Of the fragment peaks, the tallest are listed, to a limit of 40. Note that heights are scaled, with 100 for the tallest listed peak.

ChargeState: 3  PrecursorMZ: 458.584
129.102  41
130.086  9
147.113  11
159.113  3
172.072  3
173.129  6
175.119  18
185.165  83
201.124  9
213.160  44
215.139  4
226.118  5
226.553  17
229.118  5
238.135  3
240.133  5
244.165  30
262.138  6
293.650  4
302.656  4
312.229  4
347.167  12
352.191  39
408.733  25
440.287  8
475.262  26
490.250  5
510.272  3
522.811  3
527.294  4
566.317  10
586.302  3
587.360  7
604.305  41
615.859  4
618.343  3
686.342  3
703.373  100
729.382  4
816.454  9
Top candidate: KNGNLTQKDIDK
Confidence: 0.90
Modified residues: none
Calculated mass: 1372.7310 Da
Explained intensity: 15%
Protein: EDD domain protein, DegV family (Ferpe_0892, H9UBW1)
Protein positions: 134-145
Neutral mass: 1372.730 Da
Order not fixed by the main ion series: K1-L5, T6-Q7, D9-I10
Fragment ions:
129.102  41 <y1-H2O>
130.086  9 <y1-NH3>
147.113  11 <y1>
159.113  3 <unknown>
172.072  3 <unknown>
173.129  6 <unknown>
175.119  18 <unknown>
185.165  83 <unknown>
201.124  9 <unknown>
213.160  44 <unknown>
215.139  4 <unknown>
226.118  5 <b2-NH3>
226.553  17 <unknown>
229.118  5 <unknown>
238.135  3 <unknown>
240.133  5 <unknown>
244.165  30 <unknown>
262.138  6 <y2>
293.650  4 <unknown>
302.656  4 <unknown>
312.229  4 <unknown>
347.167  12 <unknown>
352.191  39 <unknown>
408.733  25 <unknown>
440.287  8 <unknown>
475.262  26 <unknown>
490.250  5 <y4>
510.272  3 <b5-NH3>
522.811  3 <unknown>
527.294  4 <b5>
566.317  10 <unknown>
586.302  3 <unknown>
587.360  7 <unknown>
604.305  41 <unknown>
615.859  4 <unknown>
618.343  3 <y5>
686.342  3 <unknown>
703.373  100 <unknown>
729.382  4 <y6-NH3>
816.454  9 <unknown>
Likely also present: VIVEKGDR, charge 2, m/z 458.27; its peaks: y1 175.119, b2 213.160, b3 312.229, y3 347.167, y4 475.262, y5 604.305, y6 703.373, y7 816.454

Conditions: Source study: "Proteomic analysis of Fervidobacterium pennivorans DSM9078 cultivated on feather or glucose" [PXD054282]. The sample was taken from Fervidobacterium pennivorans DSM 9078. The sample: strain: DSM 9078; genome: CP003260. Digestion: trypsin. Spectra from Orbitrap Exploris 480.